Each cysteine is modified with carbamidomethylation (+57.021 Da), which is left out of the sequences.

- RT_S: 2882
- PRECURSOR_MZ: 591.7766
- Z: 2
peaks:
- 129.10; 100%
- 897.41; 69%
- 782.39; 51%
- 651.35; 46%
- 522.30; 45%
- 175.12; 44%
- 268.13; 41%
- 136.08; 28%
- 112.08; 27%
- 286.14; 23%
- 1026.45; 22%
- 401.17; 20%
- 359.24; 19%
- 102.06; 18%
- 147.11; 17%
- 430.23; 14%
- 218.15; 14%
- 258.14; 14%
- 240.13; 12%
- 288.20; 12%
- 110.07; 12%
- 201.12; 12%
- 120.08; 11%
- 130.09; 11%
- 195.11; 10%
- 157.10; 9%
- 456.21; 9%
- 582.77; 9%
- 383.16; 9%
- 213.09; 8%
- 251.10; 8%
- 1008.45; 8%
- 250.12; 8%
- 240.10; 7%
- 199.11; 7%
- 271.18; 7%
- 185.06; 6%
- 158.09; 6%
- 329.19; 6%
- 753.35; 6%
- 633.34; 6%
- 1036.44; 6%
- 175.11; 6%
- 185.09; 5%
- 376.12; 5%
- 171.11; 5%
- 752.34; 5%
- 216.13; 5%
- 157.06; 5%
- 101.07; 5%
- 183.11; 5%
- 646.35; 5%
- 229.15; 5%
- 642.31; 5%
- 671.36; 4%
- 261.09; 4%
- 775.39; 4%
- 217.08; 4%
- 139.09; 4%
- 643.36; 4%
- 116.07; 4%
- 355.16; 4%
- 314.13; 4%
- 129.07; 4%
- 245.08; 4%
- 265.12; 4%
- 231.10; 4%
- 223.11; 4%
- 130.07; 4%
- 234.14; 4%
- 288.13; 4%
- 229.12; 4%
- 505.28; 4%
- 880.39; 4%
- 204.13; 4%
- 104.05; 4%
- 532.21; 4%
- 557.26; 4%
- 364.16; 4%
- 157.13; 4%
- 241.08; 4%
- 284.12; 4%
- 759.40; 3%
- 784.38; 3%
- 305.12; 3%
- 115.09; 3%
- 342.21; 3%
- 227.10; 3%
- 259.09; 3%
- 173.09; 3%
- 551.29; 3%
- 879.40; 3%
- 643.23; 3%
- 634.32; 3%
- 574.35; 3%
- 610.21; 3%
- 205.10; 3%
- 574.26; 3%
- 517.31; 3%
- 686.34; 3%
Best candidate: [+27.9949]-KEDMEYALR
Posterior probability: 90%
Theoretical neutral mass: 1181.5387 Da
Precursor mass error: -0.0 ppm
Share of listed intensity explained: 62%
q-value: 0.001
Protein match: Serine/arginine-rich splicing factor 9 (SRSF9, Q13242)
Protein positions: 155-163
Precursor neutral mass: 1181.539 Da
Explained peaks: y(1) at 175.12 | y(2) at 288.20 | y(3) at 359.24 | y(4) at 522.30 | y(5) at 651.35 | y(6) at 782.39 | y(7) at 897.41 | y(8) at 1026.45 | b(1) at 157.10 | b(2) at 286.14 | b(3) at 401.17 | b(4) at 532.21 | y(1)-NH3 at 158.09 | y(2)-NH3 at 271.18 | y(3)-NH3 at 342.21 | y(4)-NH3 at 505.28 | y(5)-H2O at 633.34 | y(5)-NH3 at 634.32 | y(7)-H2O at 879.40 | y(7)-NH3 at 880.39 | b(2)-H2O at 268.13 | b(3)-H2O at 383.16 | b(5)-H2O at 643.23 | a(1) at 129.10 | a(2) at 258.14 | parent-H2O^2 at 582.77 | internal ED-CO at 217.08 | internal ED at 245.08 | internal ME at 261.09 | internal EDM at 376.12 | immonium E at 102.06 | immonium M at 104.05 | immonium Y at 136.08

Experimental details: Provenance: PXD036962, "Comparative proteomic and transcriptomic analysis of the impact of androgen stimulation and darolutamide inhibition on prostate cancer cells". The sample derives from Homo sapiens. For digestion, trypsin was used. Fragmentation by HCD; spectra measured on Q Exactive Plus.